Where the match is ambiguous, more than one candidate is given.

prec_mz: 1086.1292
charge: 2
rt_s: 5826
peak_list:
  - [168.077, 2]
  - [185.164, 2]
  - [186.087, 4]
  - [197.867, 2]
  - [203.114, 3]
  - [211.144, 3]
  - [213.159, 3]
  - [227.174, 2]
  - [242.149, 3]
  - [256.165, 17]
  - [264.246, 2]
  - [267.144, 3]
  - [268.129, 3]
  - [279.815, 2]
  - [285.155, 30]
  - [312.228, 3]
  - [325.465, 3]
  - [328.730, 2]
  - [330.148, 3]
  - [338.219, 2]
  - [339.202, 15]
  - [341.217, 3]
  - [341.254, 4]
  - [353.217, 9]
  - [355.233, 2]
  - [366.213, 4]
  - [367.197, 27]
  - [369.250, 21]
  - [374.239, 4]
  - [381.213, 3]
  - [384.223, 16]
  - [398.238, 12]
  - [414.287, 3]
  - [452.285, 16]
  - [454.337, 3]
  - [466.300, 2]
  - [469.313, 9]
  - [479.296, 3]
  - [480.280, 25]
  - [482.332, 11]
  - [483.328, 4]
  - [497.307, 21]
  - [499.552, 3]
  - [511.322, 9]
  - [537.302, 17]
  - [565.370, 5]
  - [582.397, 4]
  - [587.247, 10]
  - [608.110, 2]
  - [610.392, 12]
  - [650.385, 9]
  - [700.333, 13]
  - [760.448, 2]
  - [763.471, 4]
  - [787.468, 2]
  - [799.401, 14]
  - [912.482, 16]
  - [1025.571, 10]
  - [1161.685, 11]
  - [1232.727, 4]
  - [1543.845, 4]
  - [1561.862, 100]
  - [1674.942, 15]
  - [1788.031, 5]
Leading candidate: QGVVLLPMTAGEIVLIYNLK
Reliability: 99%
Mods: none
Calculated monoisotopic mass: 2170.2435 Da
Backbone bonds with an ion: 11 of 19
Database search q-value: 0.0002
From protein: Phosphate-binding protein PstS (THSYN_30830, A0A2K8UII5)
Organism: Candidatus Thiodictyon
Order taken from the database: Q1-G2, P7-T9, G11-V14, N18-K20
Peak assignments: b2-H2O at 168.08, internal-VL-CO at 185.16, b2 at 186.09, internal-LP at 211.14, internal-VL at 213.16, internal-LL at 227.17, internal-GVV at 256.17, b3-H2O at 267.14, b3-NH3 at 268.13, b3 at 285.16, internal-VVL at 312.23, internal-PMT at 330.15, b4-H2O at 366.21, b4-NH3 at 367.20, internal-GVVL at 369.25, y3 at 374.24, b4 at 384.22, a5 at 469.31, b5-H2O at 479.30, b5-NH3 at 480.28, b5 at 497.31, y4 at 537.30, a6 at 582.40, internal-PMTAGE at 587.25, b6 at 610.39, y5 at 650.39, y6 at 763.47, y10 at 1161.69, y11 at 1232.73, y14-H2O at 1543.85, y14 at 1561.86, y15 at 1674.94, y16 at 1788.03

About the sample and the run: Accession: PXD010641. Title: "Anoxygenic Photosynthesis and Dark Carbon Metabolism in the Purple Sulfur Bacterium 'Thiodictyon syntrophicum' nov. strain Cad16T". The sample analysed here came from Candidatus Thiodictyon syntrophicum str. Cad16. Recorded for this sample: strain: Cad16T; genome: GCA_002813775.1; material: cells from in situ dialysis bag culture; medium: autotrophic Pfennig's medium II; setting: Lake Cadagno chemocline, in situ. Proteins were cut into peptides with trypsin. Instrument = Q Exactive; fragmentation = HCD.